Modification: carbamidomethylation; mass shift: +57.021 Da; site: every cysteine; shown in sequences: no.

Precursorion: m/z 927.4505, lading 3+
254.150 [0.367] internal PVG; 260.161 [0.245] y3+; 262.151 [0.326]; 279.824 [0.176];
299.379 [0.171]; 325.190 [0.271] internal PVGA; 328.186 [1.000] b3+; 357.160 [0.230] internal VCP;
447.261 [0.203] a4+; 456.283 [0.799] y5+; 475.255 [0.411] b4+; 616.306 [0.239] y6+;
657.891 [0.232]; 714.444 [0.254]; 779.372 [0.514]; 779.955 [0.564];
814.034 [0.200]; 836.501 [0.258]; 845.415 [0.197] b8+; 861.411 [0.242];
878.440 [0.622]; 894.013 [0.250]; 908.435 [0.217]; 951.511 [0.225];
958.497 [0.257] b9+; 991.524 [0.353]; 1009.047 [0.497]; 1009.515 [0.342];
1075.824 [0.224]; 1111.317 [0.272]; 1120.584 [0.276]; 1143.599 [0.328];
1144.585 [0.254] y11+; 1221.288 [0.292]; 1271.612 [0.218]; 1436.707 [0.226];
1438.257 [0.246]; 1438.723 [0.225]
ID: IDVFPGSELNSNYSLNTVDVCPVGAL [0.90]
Monoisotopic mass: 2779.3375 Da; Precursor mass error: -2.8 ppm; Share of listed intensity explained: 37%; Bonds covered: 8 of 25; From protein: NADH dehydrogenase I, G subunit (MXAN_2728, Q1D8S8); Taxon: Myxococcus xanthus; Order not shown by the fragments: I1-V3, P5-E8, N10-L15, N16-V20, P22-V23, G24-L26

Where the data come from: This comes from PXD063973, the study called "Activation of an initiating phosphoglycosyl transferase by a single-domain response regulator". The sample material stems from Myxococcus xanthus DK 1622. Conditions of this sample: strain: DK1622 background; material: cells. The sample was digested using trypsin. The spectra come from Orbitrap Exploris 480, and fragmentation was by HCD.